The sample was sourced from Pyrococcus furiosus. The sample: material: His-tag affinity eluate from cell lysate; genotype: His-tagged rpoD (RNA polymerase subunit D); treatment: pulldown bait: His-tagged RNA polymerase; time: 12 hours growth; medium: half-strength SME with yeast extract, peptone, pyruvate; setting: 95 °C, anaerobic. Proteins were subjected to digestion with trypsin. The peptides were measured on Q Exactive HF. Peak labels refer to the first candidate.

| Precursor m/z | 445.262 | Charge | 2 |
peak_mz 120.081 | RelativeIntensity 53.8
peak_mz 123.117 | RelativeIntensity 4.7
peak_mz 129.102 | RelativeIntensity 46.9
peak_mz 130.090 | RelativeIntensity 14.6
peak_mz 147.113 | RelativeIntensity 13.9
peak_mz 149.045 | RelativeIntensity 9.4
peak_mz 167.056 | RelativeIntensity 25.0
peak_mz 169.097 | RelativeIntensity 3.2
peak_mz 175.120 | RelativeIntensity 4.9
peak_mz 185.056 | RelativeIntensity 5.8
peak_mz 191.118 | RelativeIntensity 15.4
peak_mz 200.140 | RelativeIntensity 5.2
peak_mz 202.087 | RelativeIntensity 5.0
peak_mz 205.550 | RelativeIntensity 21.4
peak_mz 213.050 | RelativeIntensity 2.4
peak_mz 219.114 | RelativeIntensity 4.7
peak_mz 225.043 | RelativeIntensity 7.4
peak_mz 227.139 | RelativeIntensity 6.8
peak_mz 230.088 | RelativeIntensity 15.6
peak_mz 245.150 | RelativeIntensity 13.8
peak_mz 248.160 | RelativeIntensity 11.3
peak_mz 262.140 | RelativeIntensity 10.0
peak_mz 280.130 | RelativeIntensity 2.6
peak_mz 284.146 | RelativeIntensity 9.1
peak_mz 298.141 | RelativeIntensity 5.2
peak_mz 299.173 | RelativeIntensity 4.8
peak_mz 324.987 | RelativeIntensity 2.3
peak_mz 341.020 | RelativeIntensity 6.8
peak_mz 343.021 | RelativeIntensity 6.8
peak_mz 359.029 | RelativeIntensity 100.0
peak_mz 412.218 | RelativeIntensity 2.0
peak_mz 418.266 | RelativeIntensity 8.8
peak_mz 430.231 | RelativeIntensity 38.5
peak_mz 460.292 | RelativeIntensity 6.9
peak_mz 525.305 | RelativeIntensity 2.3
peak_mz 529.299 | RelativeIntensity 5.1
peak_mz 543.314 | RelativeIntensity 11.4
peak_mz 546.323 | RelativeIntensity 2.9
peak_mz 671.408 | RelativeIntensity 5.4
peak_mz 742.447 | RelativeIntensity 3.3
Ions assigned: 147.113 (y1), 262.140 (y2), 430.231 (y4), 543.314 (y5), 671.408 (y6), 742.447 (y7), 219.114 (b2), 460.292 (b4), 129.102 (y1-18), 412.218 (y4-18), 525.305 (y5-18), 191.118 (a2), 120.081 (Imm-F)
Proposed sequence: FAKLPADK [0.99]
Molecular formula: C42H68N10O11
Calculated monoisotopic mass: 888.5069 Da
Share of listed intensity explained: 41%